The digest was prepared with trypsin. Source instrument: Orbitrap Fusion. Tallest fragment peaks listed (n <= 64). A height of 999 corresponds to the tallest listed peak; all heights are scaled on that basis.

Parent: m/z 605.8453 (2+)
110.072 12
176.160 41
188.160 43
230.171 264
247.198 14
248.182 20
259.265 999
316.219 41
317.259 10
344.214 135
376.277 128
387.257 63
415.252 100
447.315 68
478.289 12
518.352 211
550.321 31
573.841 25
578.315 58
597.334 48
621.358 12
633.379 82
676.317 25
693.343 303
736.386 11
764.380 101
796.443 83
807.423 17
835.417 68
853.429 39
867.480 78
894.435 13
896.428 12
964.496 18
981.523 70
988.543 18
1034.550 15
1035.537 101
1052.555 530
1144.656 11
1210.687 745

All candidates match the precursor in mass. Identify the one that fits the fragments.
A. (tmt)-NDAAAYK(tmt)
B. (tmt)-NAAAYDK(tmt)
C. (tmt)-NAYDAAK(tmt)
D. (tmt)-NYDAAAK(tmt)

The peptide is (tmt)-NAYDAAK(tmt) (C).

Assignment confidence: 0.99
Marked peaks:
  230.171 whole tag
  316.219 a1
  344.214 b1
  376.277 y1
  387.257 a2
  415.252 b2
  447.315 y2
  518.352 y3
  550.321 a3
  578.315 b3
  597.334 p-NH3 2+
  633.379 y4
  676.317 b4-NH3
  693.343 b4
  736.386 a5
  764.380 b5
  796.443 y5
  807.423 a6
  835.417 b6
  867.480 y6
  1210.687 p